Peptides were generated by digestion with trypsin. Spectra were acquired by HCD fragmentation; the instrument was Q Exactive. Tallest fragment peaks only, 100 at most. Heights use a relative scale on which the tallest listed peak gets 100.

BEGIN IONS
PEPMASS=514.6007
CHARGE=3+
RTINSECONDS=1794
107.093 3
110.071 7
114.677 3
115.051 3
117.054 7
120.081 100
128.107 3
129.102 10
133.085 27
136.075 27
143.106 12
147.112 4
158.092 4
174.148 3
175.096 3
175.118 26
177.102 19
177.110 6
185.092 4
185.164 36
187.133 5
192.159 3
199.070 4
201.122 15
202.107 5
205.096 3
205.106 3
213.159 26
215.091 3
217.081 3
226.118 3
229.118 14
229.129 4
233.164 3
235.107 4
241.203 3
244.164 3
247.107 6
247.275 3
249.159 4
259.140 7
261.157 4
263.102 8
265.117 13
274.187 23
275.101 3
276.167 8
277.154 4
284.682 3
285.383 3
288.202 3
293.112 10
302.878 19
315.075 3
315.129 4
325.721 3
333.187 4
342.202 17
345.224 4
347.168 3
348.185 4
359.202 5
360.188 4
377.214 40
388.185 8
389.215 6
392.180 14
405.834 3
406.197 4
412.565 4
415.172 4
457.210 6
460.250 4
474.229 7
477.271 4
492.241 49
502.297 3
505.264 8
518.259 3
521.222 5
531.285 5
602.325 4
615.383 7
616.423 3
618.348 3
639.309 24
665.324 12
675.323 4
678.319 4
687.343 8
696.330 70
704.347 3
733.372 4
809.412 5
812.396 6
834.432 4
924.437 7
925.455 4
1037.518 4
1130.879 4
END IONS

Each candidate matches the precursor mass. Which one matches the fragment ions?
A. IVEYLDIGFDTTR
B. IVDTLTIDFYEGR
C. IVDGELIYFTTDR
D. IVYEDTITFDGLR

Choice A, IVEYLDIGFDTTR. Looking at matched b and y ions, we get 15 for A, 3 for B, 5 for C and 9 for D.

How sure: 0.99
Annotated peaks: 175.118: y1 | 276.167: y2 | 377.214: y3 | 492.241: y4 | 639.309: y5 | 696.330: y6 | 809.412: y7 | 924.437: y8 | 1037.518: y9 | 665.324: y11++ | 213.159: b2 | 342.202: b3 | 505.264: b4 | 618.348: b5 | 733.372: b6 | 158.092: y1-NH3 | 259.140: y2-NH3 | 359.202: y3-H2O | 360.188: y3-NH3 | 474.229: y4-H2O | 678.319: y6-H2O | 185.164: a2 | 477.271: a4 | 177.102: int. GF-CO | 199.070: int. DT-H2O | 201.122: int. VE-CO | 205.096: int. GF | 217.081: int. DT | 229.118: int. VE | 235.107: int. FD-CO | 249.159: int. YL-CO | 263.102: int. FD | 265.117: int. EY-CO | 275.101: int. EY-H2O | 277.154: int. YL | 293.112: int. EY | 388.185: int. EYL-H2O | 392.180: int. VEY | 406.197: int. EYL | 521.222: int. EYLD | 120.081: Imm-F | 136.075: Imm-Y